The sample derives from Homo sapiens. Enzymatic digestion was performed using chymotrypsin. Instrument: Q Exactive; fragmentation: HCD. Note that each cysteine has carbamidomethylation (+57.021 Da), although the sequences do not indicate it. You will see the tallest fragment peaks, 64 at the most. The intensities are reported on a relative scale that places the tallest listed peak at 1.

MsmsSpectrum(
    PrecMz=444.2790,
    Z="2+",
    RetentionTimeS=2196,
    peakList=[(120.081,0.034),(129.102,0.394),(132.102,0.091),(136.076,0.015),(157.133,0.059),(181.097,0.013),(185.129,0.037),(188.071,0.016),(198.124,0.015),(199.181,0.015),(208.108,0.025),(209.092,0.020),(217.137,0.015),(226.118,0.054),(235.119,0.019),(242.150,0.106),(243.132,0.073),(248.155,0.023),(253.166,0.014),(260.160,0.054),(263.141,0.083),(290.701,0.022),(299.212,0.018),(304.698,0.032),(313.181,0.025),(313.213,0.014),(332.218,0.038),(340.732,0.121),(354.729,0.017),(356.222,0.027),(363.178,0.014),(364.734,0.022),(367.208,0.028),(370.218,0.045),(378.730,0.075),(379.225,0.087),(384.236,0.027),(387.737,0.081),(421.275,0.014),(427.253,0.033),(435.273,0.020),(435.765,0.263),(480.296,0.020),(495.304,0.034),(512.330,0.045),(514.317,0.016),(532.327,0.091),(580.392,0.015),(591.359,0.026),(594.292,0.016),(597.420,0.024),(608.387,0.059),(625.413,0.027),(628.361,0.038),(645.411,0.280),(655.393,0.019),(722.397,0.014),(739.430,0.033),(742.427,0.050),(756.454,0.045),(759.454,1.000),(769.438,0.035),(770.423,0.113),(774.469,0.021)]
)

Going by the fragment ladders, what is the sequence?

The precursor, m/z 444.2790 with charge state 2+, has neutral mass 886.543 Da.

y series, reading in from the C-terminus, initial value water plus a proton (19.018):
y1 132.102: +113.084 = L/I
y2 263.141: +131.039 = M
y4 532.327: +269.186 = a gap (could be L/I + R, in either order)
y5 645.411: +113.084 = L/I
y6 759.454: +114.043 = N
What remains between the final y ion and the whole peptide (MH+)? 128.10 = K

Start at 1.007 (a proton) and follow the b series from the N-terminus:
b(n) 512.330: +511.323 = an unread stretch
b(n) 625.413: +113.083 = L/I
b(n) 756.454: +131.041 = M
The whole peptide (MH+ - H2O) lies 113.09 above the last b ion, matching L/I

The complement of y 532.327 lies 156.10 from b 512.330: R

The peptide comes out as KNLRIML, calculated mass 886.542 Da. These steps cannot tell L from I.

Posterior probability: 99%
Ion assignments: 132.102 y1, 263.141 y2, 532.327 y4, 645.411 y5, 759.454 y6, 512.330 b4, 625.413 b5, 313.213 b5(2+), 756.454 b6, 378.730 b6(2+), 514.317 y4-18, 742.427 y6-17, 226.118 b2-17, 495.304 b4-17, 248.155 b4-17(2+), 608.387 b5-17, 304.698 b5-17(2+), 739.430 b6-17, 370.218 b6-17(2+), 597.420 a5, 435.273 precursor-18(2+), 435.765 precursor-17(2+), 384.236 NLR internal